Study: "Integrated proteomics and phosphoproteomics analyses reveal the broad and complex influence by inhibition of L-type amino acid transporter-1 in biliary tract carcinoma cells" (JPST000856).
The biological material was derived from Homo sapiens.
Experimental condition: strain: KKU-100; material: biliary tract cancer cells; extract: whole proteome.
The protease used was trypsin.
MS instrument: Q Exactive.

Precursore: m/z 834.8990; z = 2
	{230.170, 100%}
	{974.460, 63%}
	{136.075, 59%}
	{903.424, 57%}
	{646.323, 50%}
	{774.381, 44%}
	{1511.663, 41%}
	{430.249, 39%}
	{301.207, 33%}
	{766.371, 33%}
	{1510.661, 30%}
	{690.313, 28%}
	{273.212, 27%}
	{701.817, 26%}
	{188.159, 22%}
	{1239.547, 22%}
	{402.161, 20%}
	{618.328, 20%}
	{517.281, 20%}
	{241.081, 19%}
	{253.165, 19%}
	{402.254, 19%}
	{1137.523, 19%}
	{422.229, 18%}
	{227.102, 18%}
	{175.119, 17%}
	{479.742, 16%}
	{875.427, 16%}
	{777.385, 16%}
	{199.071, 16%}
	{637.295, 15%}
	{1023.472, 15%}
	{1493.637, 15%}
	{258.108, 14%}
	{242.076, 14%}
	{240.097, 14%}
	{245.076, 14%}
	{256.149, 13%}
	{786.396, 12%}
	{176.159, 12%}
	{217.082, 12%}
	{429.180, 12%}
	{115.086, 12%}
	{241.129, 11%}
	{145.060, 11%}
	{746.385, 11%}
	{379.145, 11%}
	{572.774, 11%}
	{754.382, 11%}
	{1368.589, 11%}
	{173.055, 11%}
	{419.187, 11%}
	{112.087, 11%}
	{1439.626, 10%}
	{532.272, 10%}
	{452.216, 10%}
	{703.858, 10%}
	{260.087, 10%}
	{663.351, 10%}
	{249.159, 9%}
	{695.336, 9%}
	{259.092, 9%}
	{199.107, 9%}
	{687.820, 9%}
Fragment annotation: y3+ = 419.187, y4+ = 532.272, y5+ = 695.336, y6+ = 766.371, y8+ = 1023.472, y10+ = 1239.547, y11+ = 1368.589, b1+ = 301.207, b2+ = 430.249, b3+ = 517.281, b4+ = 646.323, b5+ = 774.381, b6+ = 903.424, b7+ = 974.460, b8+ = 1137.523, b10++ = 703.858, y2-H2O+ = 245.076, y3-NH3+ = 402.161, a1+ = 273.212, a2+ = 402.254, a4+ = 618.328, a5+ = 746.385, a6+ = 875.427, internal ES-H2O = 199.071, internal ES = 217.082, internal EQ-H2O = 240.097, internal EQ = 258.108, imm(R-NH3) = 112.087, imm(Y) = 136.075, cleaved tag = 230.170
Candidates, best first:
- [+229.1629]-AESEQEAYLRED - 99%
Mods: a TMT 6/10/11-plex tag on the N-terminus; Precursor error: -0.4 ppm; Backbone bonds with an ion: 10 of 11; Taxon: Homo sapiens; Measured neutral mass: 1667.783 Da